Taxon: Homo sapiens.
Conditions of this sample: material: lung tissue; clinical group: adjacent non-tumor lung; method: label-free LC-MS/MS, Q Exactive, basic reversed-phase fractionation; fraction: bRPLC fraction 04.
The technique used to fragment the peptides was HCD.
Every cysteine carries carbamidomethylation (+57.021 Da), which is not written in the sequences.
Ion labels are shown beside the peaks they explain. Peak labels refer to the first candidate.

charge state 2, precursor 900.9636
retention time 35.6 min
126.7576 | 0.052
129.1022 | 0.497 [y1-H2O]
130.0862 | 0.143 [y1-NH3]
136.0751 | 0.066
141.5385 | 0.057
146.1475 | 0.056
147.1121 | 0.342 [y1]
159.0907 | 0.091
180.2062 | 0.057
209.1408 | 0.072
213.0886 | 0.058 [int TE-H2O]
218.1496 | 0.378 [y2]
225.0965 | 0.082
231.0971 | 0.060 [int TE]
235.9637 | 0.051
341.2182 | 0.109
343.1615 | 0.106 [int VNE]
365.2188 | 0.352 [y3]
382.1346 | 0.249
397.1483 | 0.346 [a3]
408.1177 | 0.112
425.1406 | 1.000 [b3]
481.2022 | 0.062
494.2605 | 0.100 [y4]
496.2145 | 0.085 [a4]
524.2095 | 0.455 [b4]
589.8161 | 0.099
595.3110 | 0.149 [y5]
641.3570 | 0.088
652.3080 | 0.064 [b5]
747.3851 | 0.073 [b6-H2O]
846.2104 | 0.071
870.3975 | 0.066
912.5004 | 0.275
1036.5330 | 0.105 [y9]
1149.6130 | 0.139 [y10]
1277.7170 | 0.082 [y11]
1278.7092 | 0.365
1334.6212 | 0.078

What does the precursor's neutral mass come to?
1799.913 Da; that is (m/z − 1.00728) times 2.

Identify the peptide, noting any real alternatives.
(carb)-EDHVKLVNEVTEFAK
Assignment confidence: high, 99%

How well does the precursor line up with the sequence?
The expected m/z is 900.9600, making the error +4.0 ppm.

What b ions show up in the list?
b3, b4 and b5.

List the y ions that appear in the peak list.
y1, y2, y3, y4, y5, y9, y10 and y11.

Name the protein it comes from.
Albumin (ALB, P02768), residues 61 to 75.